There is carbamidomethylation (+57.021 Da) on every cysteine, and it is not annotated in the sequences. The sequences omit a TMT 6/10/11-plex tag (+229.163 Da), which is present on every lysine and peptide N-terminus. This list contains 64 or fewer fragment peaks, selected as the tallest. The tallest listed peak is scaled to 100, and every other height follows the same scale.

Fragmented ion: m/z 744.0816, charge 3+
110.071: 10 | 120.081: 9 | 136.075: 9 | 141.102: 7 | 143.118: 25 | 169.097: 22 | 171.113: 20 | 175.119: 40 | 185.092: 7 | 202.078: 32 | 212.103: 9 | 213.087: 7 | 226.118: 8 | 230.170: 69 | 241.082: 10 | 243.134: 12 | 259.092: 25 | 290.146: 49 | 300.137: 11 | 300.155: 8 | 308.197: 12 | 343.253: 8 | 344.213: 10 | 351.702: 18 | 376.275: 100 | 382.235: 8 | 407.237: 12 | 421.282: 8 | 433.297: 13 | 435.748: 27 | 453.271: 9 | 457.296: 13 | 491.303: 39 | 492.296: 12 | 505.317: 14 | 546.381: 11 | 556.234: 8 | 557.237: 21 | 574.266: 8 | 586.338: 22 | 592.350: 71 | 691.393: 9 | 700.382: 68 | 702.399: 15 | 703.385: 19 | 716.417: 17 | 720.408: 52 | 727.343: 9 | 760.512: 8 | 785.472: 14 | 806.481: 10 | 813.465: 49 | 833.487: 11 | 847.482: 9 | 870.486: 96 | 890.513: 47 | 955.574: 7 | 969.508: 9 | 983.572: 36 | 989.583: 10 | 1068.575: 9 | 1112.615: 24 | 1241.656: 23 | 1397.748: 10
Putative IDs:
- NIENIGLEEVGIQTDK | confident, 99%
Formula: C91[13C]8H166N22[15N]2O33
Calculated monoisotopic mass: 2229.2258 Da
Precursor mass error: -1.3 ppm
Bond coverage: 15 of 15
Observed mass: 2229.223 Da
Cleavage: one end was not made by the enzyme
Residues whose order the peaks leave open: none
Marked peaks: 143.12 -> int IG-CO, 171.11 -> int IG, 230.17 -> intact tag, 241.08 -> int EE-H2O, 243.13 -> int IE, 259.09 -> int EE, 300.16 -> int GLE, 344.21 -> b1, 351.70 -> y4-H2O^2+, 376.28 -> y1, 457.30 -> b2, 491.30 -> y2, 586.34 -> b3, 592.35 -> y3, 700.38 -> b4, 702.40 -> y4-H2O, 703.39 -> y4-NH3, 720.41 -> y4, 785.47 -> a5, 813.47 -> b5, 833.49 -> y5, 870.49 -> b6, 890.51 -> y6, 955.57 -> a7, 983.57 -> b7, 989.58 -> y7, 1112.62 -> b8, 1241.66 -> b9, 1397.75 -> b11

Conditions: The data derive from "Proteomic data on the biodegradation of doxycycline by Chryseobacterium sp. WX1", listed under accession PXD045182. Source organism: Chryseobacterium sp. P567. Conditions of this sample: strain: WX1; material: cells; time: 24 h; medium: doxycycline degradation medium. Digest: trypsin. Recorded with HCD fragmentation (instrument: Orbitrap Exploris 480).